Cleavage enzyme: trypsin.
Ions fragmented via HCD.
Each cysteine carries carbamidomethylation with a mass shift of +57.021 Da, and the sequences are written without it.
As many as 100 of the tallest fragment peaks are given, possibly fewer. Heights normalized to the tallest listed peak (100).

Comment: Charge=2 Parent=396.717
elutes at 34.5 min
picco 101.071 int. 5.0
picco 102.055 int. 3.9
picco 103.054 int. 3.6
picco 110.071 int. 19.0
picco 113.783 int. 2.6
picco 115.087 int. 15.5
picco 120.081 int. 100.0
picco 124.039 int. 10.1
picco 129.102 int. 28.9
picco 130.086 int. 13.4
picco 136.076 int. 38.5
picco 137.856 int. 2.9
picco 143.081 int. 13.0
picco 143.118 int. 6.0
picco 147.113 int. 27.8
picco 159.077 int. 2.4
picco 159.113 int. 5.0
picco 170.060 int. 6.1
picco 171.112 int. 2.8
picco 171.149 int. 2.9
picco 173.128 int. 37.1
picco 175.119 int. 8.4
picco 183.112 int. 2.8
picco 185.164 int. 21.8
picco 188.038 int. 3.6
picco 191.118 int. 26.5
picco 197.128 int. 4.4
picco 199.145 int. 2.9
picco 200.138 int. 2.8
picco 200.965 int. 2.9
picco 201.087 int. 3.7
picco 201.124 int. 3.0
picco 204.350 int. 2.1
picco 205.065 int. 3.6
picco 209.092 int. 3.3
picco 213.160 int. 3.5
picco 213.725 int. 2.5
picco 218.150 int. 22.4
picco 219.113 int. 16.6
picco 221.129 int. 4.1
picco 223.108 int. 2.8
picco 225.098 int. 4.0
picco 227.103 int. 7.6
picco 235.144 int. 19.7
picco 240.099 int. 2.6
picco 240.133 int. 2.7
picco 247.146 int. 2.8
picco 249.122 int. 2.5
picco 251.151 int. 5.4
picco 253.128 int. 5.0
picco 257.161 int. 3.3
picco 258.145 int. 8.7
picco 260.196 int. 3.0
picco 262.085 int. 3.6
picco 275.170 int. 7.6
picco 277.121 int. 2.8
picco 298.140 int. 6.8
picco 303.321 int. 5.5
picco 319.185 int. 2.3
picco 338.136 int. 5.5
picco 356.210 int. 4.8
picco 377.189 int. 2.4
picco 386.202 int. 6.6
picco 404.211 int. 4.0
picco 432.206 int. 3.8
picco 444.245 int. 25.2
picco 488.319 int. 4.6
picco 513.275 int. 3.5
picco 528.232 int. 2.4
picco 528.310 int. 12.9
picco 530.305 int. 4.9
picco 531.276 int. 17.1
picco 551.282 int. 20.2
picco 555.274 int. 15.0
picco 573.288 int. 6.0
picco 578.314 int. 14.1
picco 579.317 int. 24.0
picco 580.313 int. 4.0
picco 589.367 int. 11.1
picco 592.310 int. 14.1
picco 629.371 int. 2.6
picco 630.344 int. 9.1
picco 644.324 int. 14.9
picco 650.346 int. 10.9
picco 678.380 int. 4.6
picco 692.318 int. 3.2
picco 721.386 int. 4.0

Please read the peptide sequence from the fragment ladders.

In neutral form, the 2+ precursor at m/z 396.717 has a mass of 791.419 Da.

y ions in order from the C-terminus, measured from water plus a proton (19.018):
y1 147.113: +128.095 = K
y2 275.170: +128.057 = Q
y3 404.211: +129.041 = E
y4 551.282: +147.071 = F
y5 650.346: +99.064 = V
y6 721.386: +71.040 = A
Last y -> MH+ (whole peptide): 71.04 = A

Result: AAVFEQK, 791.418 Da (calculated).

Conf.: 99%
Peaks accounted for: 147.113 is y1, 275.170 is y2, 404.211 is y3, 551.282 is y4, 650.346 is y5, 721.386 is y6, 143.081 is b2, 129.102 is y1-H2O, 130.086 is y1-NH3, 257.161 is y2-H2O, 258.145 is y2-NH3, 386.202 is y3-H2O, 115.087 is a2, 101.071 is imm. Q, 102.055 is imm. E, 120.081 is imm. F